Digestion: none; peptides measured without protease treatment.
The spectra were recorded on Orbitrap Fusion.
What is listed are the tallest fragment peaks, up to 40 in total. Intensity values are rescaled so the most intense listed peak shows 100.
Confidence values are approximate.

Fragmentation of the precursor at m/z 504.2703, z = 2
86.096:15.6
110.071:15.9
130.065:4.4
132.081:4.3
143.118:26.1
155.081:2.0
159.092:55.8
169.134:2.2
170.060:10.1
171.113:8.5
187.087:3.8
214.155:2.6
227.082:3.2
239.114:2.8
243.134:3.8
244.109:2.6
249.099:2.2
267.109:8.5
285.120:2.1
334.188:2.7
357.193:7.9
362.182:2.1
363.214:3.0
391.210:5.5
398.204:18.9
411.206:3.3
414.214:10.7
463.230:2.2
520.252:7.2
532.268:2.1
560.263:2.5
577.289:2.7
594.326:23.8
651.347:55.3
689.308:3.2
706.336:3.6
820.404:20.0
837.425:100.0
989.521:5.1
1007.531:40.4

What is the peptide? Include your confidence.
GLWGPVHEL
Probability correct: 99%

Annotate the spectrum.
398.20 y3; 594.33 y5; 651.35 y6; 837.43 y7; 171.11 b2; 357.19 b3; 414.21 b4; 243.13 y2-H2O; 143.12 a2; 1007.53 precursor; 155.08 internal-GP; 239.11 internal-HE-CO; 244.11 internal-WG; 249.10 internal-HE-H2O; 267.11 internal-HE; 334.19 internal-PVH; 391.21 internal-GPVH; 463.23 internal-PVHE; 86.10 imm L/I; 110.07 imm H; 159.09 imm W

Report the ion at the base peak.
The peak at m/z 837.425 is the ion y7, which here means the last 7 residues (WGPVHEL), charge 1+.

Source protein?
TRPM8 channel-associated factor 1 (TCAF1, Q9Y4C2), residues 751 to 759.

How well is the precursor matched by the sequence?
The calculated value is m/z 504.2691, and the resulting error is +2.4 ppm.